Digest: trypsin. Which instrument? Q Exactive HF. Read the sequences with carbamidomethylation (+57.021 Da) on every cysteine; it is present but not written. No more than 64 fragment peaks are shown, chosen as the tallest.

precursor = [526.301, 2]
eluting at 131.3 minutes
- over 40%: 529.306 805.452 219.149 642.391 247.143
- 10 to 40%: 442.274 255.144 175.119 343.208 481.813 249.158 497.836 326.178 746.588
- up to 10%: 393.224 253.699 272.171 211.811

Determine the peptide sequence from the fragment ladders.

A neutral mass of 1050.587 Da follows from the precursor at m/z 526.301 with charge 2+.

The y series is read from the C-terminus and starts from water plus a proton (19.018):
y1 175.119: +156.101 = R
y2 272.171: +97.052 = P
y3 343.208: +71.037 = A
y4 442.274: +99.066 = V
y5 529.306: +87.032 = S
y6 642.391: +113.085 = L/I
y7 805.452: +163.061 = Y
Whole peptide (MH+) minus the last y ion: 246.14 = a gap that may be F + V (this step gives no order)

Result: <246.14>YLSVAPR, incomplete where a mass is shown. L = Leu or Ile.

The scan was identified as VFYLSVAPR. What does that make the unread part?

VF accounts for the 246.14 gap (calc. 246.137).
Its calculated mass is 1050.586 Da, and the precursor gives 1050.587.

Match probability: 0.99
Identified fragments: 175.119 (y1 +R), 272.171 (y2 +P), 343.208 (y3 +A), 442.274 (y4 +V), 529.306 (y5 +S), 642.391 (y6 +L), 805.452 (y7 +Y), 247.143 (b2 +VF), 255.144 (y2-NH3), 326.178 (y3-NH3), 219.149 (a2)